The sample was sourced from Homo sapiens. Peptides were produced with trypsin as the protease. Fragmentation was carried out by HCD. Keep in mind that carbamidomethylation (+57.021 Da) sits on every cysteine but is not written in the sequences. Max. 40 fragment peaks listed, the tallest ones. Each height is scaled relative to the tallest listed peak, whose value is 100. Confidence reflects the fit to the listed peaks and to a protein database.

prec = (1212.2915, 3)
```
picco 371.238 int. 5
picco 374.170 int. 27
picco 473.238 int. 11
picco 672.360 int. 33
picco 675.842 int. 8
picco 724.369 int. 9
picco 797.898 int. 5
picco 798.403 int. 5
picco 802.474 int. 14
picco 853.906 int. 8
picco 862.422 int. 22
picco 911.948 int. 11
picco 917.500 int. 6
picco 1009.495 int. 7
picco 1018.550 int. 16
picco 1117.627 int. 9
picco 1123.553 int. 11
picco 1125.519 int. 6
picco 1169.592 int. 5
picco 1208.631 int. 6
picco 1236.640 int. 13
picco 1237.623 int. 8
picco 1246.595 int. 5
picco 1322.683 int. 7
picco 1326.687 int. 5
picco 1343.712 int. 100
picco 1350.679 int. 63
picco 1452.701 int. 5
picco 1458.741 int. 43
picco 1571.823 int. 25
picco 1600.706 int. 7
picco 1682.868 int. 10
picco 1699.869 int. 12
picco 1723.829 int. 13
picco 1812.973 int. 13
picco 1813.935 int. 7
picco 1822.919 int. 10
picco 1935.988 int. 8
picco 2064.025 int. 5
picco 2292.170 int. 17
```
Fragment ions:
371.238  b3+
374.170  int PFE
473.238  int PFEV
672.360  y11++
675.842  b12++
724.369  b13++
797.898  b14++
798.403  b14++ isotope
802.474  y6+
853.906  b15-NH3++
862.422  b15++
911.948  b16++
917.500  y7+
1009.495  b9+
1018.550  y8+
1117.627  y9+
1123.553  b10+
1208.631  a11+
1236.640  b11+
1322.683  a12+
1326.687  y11-NH3+
1343.712  y11+
1350.679  b12+
1458.741  y12+
1571.823  y13+
1682.868  y14-NH3+
1699.869  y14+
1723.829  b15+
1812.973  y15+
1822.919  b16+
1935.988  b17+
2064.025  b18+
2292.170  b20+
Potential peptides:
#1 LTRPGSSYFNLNPFEVLQIDPEVTDEEIKKR (99%)
Modified residues: none
Molecular formula: C163H256N42O52
Calculated mass: 3633.8679 Da
Bond coverage: 17 of 30
Species: Homo sapiens
Measured neutral mass: 3633.853 Da
Order not shown by the fragments: L1-R3, P4-F9, P21-E22, E26-R31